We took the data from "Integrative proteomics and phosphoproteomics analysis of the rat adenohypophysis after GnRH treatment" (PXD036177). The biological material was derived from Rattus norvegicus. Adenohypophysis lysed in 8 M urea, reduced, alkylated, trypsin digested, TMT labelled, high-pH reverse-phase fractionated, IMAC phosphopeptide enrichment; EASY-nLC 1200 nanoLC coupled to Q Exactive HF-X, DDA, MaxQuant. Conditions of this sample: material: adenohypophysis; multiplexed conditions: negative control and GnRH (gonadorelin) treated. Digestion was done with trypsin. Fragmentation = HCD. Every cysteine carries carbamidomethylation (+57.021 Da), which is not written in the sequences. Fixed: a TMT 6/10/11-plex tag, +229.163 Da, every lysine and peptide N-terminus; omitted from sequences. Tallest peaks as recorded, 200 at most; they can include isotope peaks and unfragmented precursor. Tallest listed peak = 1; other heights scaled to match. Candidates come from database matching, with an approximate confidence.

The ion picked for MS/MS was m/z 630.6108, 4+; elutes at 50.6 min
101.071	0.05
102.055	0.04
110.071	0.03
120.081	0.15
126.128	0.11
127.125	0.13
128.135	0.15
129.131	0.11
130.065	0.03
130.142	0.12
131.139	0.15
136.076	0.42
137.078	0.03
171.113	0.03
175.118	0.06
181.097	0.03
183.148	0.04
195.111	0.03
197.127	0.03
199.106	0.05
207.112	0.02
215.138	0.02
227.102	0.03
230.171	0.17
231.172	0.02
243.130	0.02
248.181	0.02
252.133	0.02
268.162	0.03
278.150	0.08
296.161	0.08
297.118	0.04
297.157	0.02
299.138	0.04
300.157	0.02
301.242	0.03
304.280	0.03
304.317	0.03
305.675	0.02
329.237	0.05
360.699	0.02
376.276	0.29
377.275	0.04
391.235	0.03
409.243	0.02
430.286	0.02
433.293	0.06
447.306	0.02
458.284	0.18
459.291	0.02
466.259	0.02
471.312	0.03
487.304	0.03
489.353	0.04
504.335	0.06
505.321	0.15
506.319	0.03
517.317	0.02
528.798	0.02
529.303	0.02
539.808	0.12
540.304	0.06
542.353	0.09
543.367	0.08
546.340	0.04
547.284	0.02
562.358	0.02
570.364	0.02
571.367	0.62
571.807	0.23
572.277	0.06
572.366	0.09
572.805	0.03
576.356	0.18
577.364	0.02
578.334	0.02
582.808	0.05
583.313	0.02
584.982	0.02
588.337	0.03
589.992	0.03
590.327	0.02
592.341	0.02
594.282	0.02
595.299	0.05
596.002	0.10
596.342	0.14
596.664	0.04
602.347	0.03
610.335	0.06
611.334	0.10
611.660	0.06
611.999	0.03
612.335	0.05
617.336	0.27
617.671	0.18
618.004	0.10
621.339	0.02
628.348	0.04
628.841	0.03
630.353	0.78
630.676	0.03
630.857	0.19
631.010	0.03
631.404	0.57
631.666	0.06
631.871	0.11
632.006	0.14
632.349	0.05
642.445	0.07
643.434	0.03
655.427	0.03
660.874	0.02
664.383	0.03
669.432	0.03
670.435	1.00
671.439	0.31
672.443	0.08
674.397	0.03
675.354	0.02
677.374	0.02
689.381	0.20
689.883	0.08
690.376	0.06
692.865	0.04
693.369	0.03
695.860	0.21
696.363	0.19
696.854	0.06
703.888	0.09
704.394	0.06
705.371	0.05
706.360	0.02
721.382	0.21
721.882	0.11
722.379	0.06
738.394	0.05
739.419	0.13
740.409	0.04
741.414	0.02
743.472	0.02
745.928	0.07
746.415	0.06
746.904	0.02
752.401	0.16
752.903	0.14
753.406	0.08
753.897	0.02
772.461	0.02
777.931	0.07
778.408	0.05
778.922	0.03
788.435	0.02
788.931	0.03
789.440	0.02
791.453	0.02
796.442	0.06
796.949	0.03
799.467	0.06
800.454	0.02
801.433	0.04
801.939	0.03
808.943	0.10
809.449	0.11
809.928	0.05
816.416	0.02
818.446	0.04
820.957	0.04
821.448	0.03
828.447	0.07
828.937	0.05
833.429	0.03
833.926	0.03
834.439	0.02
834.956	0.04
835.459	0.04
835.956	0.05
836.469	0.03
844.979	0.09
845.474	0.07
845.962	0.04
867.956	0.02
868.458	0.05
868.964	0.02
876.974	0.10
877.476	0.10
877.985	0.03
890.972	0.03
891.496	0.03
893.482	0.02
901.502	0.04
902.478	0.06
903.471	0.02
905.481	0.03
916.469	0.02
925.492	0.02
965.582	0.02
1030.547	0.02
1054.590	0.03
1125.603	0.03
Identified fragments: none
Proposed sequence: no peptide assigned
Neutral mass: 2518.414 Da